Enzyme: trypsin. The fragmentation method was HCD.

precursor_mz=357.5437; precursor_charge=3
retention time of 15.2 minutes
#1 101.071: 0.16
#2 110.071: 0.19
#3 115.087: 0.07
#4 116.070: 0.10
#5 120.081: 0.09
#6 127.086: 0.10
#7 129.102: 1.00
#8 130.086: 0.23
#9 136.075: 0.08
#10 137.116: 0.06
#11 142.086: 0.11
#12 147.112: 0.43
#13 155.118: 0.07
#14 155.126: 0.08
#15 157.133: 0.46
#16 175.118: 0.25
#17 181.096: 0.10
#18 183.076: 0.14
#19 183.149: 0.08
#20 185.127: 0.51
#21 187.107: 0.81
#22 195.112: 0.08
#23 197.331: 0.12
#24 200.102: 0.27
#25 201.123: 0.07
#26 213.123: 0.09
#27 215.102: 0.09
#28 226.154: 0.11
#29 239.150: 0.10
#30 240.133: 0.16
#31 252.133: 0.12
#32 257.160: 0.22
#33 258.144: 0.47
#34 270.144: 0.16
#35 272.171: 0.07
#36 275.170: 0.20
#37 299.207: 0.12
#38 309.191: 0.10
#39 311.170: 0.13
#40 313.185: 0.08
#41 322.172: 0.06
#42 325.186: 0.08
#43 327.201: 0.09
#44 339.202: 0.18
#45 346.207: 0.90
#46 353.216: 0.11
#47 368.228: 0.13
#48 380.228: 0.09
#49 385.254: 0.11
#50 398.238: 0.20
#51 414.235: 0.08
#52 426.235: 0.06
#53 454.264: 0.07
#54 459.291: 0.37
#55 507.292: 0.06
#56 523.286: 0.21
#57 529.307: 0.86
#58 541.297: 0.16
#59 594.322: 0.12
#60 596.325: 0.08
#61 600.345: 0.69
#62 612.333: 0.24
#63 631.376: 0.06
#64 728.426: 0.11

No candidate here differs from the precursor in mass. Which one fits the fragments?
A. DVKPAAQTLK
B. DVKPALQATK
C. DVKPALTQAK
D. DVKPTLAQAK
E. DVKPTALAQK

E, i.e. DVKPTALAQK. Count the b and y ions that match: 4 for A, 4 for B, 5 for C, 6 for D and 9 for E.

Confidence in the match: confident, 99%
Assigned peaks: y1 (147.112), y2 (275.170), y3 (346.207), y4 (459.291), y6 (631.376), y7 (728.426), b2 (215.102), b5 (541.297), b6 (612.333), y1-H2O (129.102), y1-NH3 (130.086), y2-H2O (257.160), y2-NH3 (258.144), b3-H2O (325.186), b5-H2O (523.286), b6-H2O (594.322), a2 (187.107), internal PTA-H2O (252.133), internal PTA (270.144), internal KPT-H2O (309.191), internal LAQ (313.185), internal KPT (327.201), internal KPTA (398.238), internal PTALA (454.264), immonium Q (101.071)